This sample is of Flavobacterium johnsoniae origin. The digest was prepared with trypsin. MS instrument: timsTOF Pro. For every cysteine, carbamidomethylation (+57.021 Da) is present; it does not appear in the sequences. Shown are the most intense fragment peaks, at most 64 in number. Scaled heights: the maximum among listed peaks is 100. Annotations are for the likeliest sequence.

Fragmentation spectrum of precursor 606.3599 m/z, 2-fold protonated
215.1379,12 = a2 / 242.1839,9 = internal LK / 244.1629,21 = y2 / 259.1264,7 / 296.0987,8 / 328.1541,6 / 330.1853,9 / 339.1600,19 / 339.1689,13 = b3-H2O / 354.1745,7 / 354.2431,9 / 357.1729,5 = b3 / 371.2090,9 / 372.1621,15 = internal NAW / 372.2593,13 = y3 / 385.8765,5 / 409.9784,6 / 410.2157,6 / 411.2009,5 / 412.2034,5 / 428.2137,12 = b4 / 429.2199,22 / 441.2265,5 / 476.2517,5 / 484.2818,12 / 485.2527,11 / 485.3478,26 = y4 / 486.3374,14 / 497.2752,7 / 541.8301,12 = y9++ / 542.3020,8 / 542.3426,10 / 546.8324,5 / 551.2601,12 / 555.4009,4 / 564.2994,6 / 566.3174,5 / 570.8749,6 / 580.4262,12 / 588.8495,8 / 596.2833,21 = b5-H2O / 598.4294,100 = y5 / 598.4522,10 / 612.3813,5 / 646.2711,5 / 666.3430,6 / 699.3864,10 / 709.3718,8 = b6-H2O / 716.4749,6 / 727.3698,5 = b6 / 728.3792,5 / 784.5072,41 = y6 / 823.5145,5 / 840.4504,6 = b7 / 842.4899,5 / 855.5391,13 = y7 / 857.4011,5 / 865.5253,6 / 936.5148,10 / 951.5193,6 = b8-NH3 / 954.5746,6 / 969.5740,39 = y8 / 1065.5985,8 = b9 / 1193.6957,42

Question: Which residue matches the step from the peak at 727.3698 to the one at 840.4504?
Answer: Gap: 113.0806 | Match: leucine or isoleucine (L/I) | Residue mass: 113.0841

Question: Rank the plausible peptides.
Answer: {"ELNAWILKPK": 0.99}